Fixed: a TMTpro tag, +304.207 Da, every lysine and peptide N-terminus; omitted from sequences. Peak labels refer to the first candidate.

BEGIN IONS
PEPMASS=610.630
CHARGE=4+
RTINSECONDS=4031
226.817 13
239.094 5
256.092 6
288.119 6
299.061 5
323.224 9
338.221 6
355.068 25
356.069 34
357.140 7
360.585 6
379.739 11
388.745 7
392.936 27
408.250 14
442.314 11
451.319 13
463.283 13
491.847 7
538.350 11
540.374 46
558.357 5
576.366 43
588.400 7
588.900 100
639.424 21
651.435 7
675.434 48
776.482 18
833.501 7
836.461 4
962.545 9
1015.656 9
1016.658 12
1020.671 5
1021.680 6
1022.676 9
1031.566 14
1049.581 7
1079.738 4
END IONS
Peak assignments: 451.32 = y1+ | 442.31 = y2++ | 491.85 = y3++ | 1079.74 = y4+ | 540.37 = y4++ | 360.59 = y4+++ | 588.90 = y5++ | 392.94 = y5+++ | 639.42 = y6++ | 463.28 = b2+ | 576.37 = b3+ | 675.43 = b4+ | 776.48 = b5+ | 833.50 = b6+ | 962.55 = b7+ | 1049.58 = b8+ | 558.36 = b3-H2O+ | 1031.57 = b8-H2O+ | 288.12 = internal TGE
Sequences that fit:
#1 ASIVTGESLTPPVKK [confident]
Mods: only the fixed ones
Elemental formula: C92[13C]21H194N20[15N]6O31
Monoisotopic mass: 2438.4930 Da
Protein's organism: Bdellovibrio bacteriovorus
Residues the ladder does not order: A1-S2

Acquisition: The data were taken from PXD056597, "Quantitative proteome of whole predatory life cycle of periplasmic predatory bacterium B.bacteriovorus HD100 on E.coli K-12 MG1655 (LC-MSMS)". The sample was obtained from Bdellovibrio bacteriovorus HD100. Digestion: trypsin. The spectra were recorded on Orbitrap Fusion Lumos.